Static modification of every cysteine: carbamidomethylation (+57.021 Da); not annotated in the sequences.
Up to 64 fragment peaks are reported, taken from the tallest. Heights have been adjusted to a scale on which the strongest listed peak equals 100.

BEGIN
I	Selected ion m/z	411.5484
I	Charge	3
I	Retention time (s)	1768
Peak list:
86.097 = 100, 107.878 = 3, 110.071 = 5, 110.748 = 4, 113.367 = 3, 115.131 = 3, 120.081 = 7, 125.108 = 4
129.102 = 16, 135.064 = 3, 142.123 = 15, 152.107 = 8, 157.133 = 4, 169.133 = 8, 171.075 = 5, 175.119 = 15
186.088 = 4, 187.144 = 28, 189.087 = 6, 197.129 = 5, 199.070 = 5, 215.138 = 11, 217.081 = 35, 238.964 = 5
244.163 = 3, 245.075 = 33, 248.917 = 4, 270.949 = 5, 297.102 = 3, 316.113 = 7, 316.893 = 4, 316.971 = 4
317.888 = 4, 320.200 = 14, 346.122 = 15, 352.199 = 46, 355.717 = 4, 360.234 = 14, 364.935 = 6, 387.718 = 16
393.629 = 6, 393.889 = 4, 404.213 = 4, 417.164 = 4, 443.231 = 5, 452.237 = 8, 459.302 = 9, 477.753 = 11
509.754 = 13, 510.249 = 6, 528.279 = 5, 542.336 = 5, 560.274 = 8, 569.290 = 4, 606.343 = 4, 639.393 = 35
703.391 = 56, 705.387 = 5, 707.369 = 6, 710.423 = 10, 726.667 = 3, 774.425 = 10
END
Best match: LTDEAPM[Oxidation]VGKR, secure
Modified residues: oxidation on M7; Theoretical neutral mass: 1231.6231 Da; Share of listed intensity explained: 74%; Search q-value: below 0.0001; Measured neutral mass: 1231.623 Da; Residues the ladder does not order: G9-K10
Labelled peaks: y1 = 175.12, y3 = 360.23, y4 = 459.30, y5 = 606.34, y6 = 703.39, y6^2+ = 352.20, y7 = 774.43, y7^2+ = 387.72, y8^2+ = 452.24, y9^2+ = 509.75, y10^2+ = 560.27, b2 = 215.14, y5-CH4SO = 542.34, y6-CH4SO = 639.39, y6-CH4SO^2+ = 320.20, y7-CH4SO^2+ = 355.72, y8-H2O^2+ = 443.23, y9-CH4SO^2+ = 477.75, y10-CH4SO^2+ = 528.28, b2-H2O = 197.13, a2 = 187.14, int(TD-CO) = 189.09, int(TD-H2O) = 199.07, int(TD) = 217.08, int(DE) = 245.08, int(DEA) = 316.11, int(TDE) = 346.12, int(TDEA) = 417.16, imm L/I = 86.10

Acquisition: The specimen is from Bacillus atrophaeus ATCC 9372. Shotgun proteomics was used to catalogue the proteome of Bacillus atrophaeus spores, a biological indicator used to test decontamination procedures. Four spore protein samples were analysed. The sample: strain: ATCC 9372; material: spores; extract: SDS-PAGE single band, trypsin digest. Protease: trypsin. Spectra were acquired on Q Exactive HF.